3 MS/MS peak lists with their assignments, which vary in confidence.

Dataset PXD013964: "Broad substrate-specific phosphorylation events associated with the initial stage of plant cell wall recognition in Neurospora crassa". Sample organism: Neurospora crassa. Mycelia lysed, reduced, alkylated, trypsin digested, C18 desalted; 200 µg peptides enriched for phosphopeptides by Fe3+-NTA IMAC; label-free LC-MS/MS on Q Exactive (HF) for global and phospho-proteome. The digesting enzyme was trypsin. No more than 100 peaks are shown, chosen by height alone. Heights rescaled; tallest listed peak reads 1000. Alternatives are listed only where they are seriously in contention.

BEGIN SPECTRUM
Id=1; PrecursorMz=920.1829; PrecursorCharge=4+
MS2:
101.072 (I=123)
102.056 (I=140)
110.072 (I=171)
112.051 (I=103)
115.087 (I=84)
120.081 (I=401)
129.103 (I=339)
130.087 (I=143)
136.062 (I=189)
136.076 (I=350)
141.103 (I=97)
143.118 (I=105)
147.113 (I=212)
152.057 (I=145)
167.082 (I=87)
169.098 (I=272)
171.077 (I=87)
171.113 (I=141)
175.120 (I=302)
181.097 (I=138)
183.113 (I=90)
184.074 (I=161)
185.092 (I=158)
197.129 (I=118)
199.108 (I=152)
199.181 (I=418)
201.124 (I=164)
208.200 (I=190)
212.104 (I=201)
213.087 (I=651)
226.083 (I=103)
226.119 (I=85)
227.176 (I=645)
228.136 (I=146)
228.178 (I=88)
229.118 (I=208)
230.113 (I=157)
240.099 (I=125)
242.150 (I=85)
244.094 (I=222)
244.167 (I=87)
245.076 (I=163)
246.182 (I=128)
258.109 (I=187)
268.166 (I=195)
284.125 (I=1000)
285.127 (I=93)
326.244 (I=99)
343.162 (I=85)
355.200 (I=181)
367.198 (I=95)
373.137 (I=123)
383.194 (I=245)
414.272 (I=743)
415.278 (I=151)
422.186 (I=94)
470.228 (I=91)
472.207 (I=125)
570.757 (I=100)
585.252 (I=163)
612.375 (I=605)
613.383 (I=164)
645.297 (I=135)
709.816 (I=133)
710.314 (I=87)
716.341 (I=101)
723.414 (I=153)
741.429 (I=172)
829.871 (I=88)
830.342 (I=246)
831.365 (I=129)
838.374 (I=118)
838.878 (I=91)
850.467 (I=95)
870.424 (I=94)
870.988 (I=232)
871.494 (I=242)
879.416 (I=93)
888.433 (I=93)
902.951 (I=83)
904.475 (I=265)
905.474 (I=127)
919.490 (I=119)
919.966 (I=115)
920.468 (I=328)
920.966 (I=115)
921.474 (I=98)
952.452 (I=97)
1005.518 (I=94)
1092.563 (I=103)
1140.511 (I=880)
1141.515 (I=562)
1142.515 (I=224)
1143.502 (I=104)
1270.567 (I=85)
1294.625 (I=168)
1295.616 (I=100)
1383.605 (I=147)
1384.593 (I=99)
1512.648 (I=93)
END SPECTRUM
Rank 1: QEPT[Phospho]PERELGTIDEVAGVPDAVSDSTYEPTPAVK 0.80; or QEPTPERELGT[Phospho]IDEVAGVPDAVSDSTYEPTPAVK 0.10
From protein: Uncharacterized protein (NCU00332, Q7RZN2)
Protein positions: 481-514
Fragment annotation, assuming the first: a1 = 101.072; Imm-E = 102.056; y1-H2O = 129.103; y1-NH3 = 130.087; Imm-Y = 136.076; y1 = 147.113; int VAG = 228.136; a2 = 230.113; b2-H2O = 240.099; y2 = 246.182; b2 = 258.109; int PAV = 268.166; int PDA = 284.125; int PDA isotope = 285.127; int PTPA = 367.198; int VPDA = 383.194; y4 = 414.272; y4 isotope = 415.278; int PDAVS = 470.228; int PDAVSD = 585.252; y6 = 612.375; y6 isotope = 613.383; b12^2+ = 716.341; y7-H2O = 723.414; y7 = 741.429; b14^2+ = 838.374; b14^2+ isotope = 838.878; y17-H2O^2+ = 879.416; y17^2+ = 888.433; b17-H3PO4^2+ = 902.951; y8 = 904.475; y8 isotope = 905.474; y19^2+ = 952.452; y9 = 1005.518; y10 = 1092.563; y12 = 1294.625

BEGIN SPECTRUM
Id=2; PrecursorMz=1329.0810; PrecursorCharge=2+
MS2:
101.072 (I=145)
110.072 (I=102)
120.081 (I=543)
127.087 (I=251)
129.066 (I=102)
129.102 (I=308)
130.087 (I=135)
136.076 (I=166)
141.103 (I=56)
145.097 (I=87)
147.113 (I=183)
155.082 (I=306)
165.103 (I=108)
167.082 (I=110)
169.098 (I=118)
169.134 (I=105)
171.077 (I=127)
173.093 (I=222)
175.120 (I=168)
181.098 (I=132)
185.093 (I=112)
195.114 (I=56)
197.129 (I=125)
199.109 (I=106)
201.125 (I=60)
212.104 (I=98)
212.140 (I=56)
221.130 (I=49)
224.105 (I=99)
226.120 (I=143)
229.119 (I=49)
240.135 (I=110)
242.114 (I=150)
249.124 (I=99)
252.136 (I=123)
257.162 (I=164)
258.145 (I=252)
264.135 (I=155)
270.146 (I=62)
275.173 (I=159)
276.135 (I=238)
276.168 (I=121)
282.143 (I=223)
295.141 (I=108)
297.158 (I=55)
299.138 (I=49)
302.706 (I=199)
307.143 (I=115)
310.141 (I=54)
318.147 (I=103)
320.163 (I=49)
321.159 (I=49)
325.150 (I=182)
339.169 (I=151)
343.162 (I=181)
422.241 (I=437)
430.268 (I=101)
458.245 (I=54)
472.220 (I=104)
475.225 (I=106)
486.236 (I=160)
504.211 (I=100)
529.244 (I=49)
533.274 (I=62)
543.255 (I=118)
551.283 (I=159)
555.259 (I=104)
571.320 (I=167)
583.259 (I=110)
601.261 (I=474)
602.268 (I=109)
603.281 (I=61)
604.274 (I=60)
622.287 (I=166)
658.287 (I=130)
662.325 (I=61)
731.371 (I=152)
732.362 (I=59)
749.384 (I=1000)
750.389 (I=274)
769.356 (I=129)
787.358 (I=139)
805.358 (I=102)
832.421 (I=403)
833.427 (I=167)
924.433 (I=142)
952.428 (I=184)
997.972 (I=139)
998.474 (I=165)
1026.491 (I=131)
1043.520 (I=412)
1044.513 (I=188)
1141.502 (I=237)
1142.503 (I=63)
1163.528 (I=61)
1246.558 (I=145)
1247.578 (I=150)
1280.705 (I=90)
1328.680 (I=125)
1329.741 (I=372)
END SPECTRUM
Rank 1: ATSTFGPPSGFDFGFPNT[Phospho]PTEFQK 0.99
Precursor error: -1.8 ppm
Matched intensity: 51%
Backbone bonds with an ion: 8 of 23
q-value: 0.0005
From protein: ferric-chelate reductase (NADPH) (NCU02020, Q7SFL2)
Protein positions: 847-870
Stretches of unproven order: A1-T2, S3-P7, P8-F15, P16-T18, P19-T20
Fragment annotation: Imm-Q = 101.072; Imm-F = 120.081; y1-H2O = 129.102; y1-NH3 = 130.087; a2 = 145.097; y1 = 147.113; b2-H2O = 155.082; b2 = 173.093; b3-H2O = 242.114; int GPP = 252.136; y2-H2O = 257.162; y2-NH3 = 258.145; y2 = 275.173; int GPPS = 339.169; b4-H2O = 343.162; y3 = 422.241; int PPSGF = 486.236; int PSGFD = 504.211; y4-H2O = 533.274; y4 = 551.283; int PPSGFD = 601.261; int PPSGFD isotope = 602.268; int PTEFQ = 603.281; b7 = 662.325; y6-H2O = 731.371; y6-NH3 = 732.362; y6 = 749.384; y6 isotope = 750.389; y7-H3PO4 = 832.421; y7-H3PO4 isotope = 833.427; y18-H3PO4^2+ = 997.972; y18-H3PO4^2+ isotope = 998.474; y19-H3PO4^2+ = 1026.491; y9-H3PO4 = 1043.520; y9 = 1141.502; y9 isotope = 1142.503

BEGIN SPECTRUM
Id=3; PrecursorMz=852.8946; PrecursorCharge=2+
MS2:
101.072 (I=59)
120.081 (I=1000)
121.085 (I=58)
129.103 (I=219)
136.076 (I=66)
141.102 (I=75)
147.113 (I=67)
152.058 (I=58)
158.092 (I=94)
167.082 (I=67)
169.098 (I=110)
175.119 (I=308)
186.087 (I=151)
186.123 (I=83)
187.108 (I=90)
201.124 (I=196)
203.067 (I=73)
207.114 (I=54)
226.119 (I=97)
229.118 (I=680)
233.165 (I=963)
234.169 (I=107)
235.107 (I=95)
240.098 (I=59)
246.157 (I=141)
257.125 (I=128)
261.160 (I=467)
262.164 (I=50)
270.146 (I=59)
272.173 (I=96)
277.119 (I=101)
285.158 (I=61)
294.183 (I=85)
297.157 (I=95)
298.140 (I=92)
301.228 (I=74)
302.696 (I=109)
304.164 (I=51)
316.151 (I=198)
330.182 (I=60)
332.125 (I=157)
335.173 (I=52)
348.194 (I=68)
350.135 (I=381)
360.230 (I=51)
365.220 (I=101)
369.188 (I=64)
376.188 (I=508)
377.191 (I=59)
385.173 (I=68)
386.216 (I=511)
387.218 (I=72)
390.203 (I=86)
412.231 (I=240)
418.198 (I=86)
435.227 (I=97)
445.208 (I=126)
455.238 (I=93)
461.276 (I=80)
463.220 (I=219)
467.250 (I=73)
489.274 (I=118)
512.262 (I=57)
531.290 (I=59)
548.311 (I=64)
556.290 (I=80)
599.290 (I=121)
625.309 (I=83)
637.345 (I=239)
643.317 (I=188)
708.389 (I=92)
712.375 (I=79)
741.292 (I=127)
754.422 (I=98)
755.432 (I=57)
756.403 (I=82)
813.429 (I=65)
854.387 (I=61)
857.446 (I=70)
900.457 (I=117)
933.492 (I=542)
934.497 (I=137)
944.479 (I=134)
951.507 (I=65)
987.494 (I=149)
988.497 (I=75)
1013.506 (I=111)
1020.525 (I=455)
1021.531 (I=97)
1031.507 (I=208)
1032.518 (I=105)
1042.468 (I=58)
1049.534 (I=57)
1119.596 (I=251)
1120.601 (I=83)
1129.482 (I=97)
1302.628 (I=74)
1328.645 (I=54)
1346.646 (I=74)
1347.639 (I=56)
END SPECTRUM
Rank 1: IFSDLSSTISTS[Phospho]PNR 0.95
Precursor error: -1.2 ppm
Matched intensity: 44%
Backbone bonds with an ion: 8 of 14
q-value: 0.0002
From protein: FHF complex subunit HOOK-interacting protein C-terminal domain-containing protein (NCU08869, Q7S795)
Protein positions: 776-790
Stretches of unproven order: I1-F2, S7-I9, S10-S12, P13-N14
Fragment annotation: Imm-F = 120.081; Imm-F isotope = 121.085; y1-NH3 = 158.092; y1 = 175.119; a2 = 233.165; a2 isotope = 234.169; b2 = 261.160; b2 isotope = 262.164; int SDL-H2O = 298.140; int SDL = 316.151; b3-H2O = 330.182; int FSD-H2O = 332.125; b3 = 348.194; int FSD = 350.135; y3-NH3 = 369.188; y3 = 386.216; y3 isotope = 387.218; a4 = 435.227; b4-H2O = 445.208; y4-H3PO4 = 455.238; b4 = 463.220; y5-H3PO4 = 556.290; y6-H3PO4 = 643.317; y6 = 741.292; y7-H3PO4 = 756.403; y8-H3PO4 = 857.446; y9-H3PO4 = 944.479; y10-H3PO4 = 1031.507; y10-H3PO4 isotope = 1032.518; y9 = 1042.468; y10 = 1129.482; y13-H3PO4 = 1346.646; y13-H3PO4 isotope = 1347.639